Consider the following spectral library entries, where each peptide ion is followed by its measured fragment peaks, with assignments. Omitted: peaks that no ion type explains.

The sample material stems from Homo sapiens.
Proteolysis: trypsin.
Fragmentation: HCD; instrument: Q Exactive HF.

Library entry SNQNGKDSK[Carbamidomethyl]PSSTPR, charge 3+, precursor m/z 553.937
    174.088 23 a2
    175.120 39 y1
    185.057 55 b2-NH3
    186.124 30 int. GK
    202.083 133 b2
    255.147 74 y2-NH3
    272.173 53 y2
    322.672 242 y6²⁺
    330.143 25 b3
    373.222 24 y3
    460.253 88 y4
    547.285 197 y5
    557.273 22 b10²⁺
    612.268 18 b6-NH3
    626.323 78 y6-H2O
    644.338 1000 y6
    665.833 83 y12²⁺
    720.865 47 y13-H2O²⁺
    721.357 119 y13-NH3²⁺
    729.867 28 y13²⁺
    814.339 55 b8-NH3
    831.367 52 b8
    916.499 24 y8
    1016.477 20 b9
Est. probability: 0.85

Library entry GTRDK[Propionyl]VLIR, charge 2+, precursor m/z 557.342
    86.097 531 immonium L/I
    112.088 93 immonium R-NH3
    131.082 66 a2
    158.093 97 y1-NH3
    159.077 83 b2
    175.119 1000 y1
    271.177 158 y2-NH3
    288.203 121 y2
    315.178 61 b3
    384.263 54 y3-NH3
    401.285 176 y3
    413.744 61 b7²⁺
    430.205 197 b4
    469.792 87 y7-NH3²⁺
    500.355 88 y4
    548.339 199 p-H2O²⁺
    548.829 346 p-NH3²⁺
    684.476 305 y5
    713.393 204 b6
    798.483 106 a7
    799.504 282 y6
    826.478 385 b7
    911.571 224 a8
    938.580 101 y7-NH3
    939.564 418 b8
Est. probability: 0.90